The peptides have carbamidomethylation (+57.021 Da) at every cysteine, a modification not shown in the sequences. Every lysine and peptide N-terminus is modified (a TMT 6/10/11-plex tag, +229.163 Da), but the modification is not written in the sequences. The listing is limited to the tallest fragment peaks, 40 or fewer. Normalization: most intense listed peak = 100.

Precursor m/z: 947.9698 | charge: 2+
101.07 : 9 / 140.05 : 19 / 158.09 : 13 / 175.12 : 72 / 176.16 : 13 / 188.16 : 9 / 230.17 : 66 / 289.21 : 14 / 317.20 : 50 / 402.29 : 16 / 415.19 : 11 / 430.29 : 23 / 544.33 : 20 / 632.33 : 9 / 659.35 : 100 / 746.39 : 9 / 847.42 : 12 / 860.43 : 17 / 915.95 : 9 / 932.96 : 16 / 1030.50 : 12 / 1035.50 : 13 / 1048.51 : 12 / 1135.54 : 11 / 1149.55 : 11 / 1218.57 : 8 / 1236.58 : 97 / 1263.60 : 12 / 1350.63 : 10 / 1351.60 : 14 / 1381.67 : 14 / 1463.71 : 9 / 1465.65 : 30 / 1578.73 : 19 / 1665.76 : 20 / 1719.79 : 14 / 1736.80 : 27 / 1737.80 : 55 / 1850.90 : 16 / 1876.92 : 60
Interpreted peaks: imm Q = 101.07 | y1-NH3 = 158.09 | y1 = 175.12 | intact tag = 230.17 | a1 = 289.21 | b1 = 317.20 | a2 = 402.29 | y3-NH3 = 415.19 | b2 = 430.29 | b3 = 544.33 | y5 = 632.33 | b4 = 659.35 | b5 = 746.39 | y7 = 847.42 | b6 = 860.43 | b8-H2O = 1030.50 | y9 = 1035.50 | b8 = 1048.51 | b9 = 1135.54 | y10 = 1149.55 | y11-H2O = 1218.57 | y11 = 1236.58 | b10 = 1263.60 | b11 = 1350.63 | y12 = 1351.60 | b12 = 1463.71 | y13 = 1465.65 | y14 = 1578.73
Likeliest peptide: SLNDSNSTSQSLQER, probability 99%
Chemical formula: C72[13C]4H128N23[15N]O32
Theoretical neutral mass: 1893.9231 Da
Share of listed intensity explained: 72%
Bonds covered: 12 of 14
Source protein: CEP250 coiled coil domain-containing protein (NEMVEDRAFT_v1g165346, A7S1K9)
Organism: Nematostella vectensis
Measured neutral mass: 1893.925 Da
Termini: one end was not made by the enzyme

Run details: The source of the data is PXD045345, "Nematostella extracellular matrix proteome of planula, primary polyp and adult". Source species: Nematostella vectensis. Experimental condition: material: decellularized mesoglea (extracellular matrix). Enzymatic digestion was performed using trypsin. Data were collected on Q Exactive.